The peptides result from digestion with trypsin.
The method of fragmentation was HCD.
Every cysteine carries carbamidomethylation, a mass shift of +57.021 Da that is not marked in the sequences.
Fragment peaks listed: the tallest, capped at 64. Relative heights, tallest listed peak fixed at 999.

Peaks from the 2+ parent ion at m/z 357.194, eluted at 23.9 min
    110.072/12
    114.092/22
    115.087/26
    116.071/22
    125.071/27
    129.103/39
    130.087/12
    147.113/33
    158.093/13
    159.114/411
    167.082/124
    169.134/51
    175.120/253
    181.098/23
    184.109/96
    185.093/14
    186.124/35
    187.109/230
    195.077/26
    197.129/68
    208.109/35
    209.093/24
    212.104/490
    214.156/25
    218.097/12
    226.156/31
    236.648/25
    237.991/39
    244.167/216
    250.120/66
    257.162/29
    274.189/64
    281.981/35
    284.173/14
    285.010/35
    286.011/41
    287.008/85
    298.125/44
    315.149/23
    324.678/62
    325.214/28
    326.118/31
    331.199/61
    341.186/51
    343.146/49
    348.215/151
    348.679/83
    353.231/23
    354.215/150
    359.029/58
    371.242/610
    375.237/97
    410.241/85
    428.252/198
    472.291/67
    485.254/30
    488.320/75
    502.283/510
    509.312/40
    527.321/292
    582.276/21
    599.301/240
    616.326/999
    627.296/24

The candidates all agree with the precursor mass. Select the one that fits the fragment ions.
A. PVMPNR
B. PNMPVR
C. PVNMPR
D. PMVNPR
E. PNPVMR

Select B (PNMPVR). Tally of matched b and y ions: 3 for A, 7 for B, 3 for C, 2 for D and 4 for E.

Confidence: near certain
Annotation: 158.093 (y1-NH3), 169.134 (internal PV-CO), 175.120 (y1), 184.109 (a2), 195.077 (b2-NH3), 197.129 (internal PV), 212.104 (b2), 257.162 (y2-NH3), 274.189 (y2), 315.149 (a3), 326.118 (b3-NH3), 343.146 (b3), 348.679 (prec-NH3^2), 353.231 (y3-H2O), 354.215 (y3-NH3), 371.242 (y3), 485.254 (y4-NH3), 502.283 (y4), 599.301 (y5-NH3), 616.326 (y5)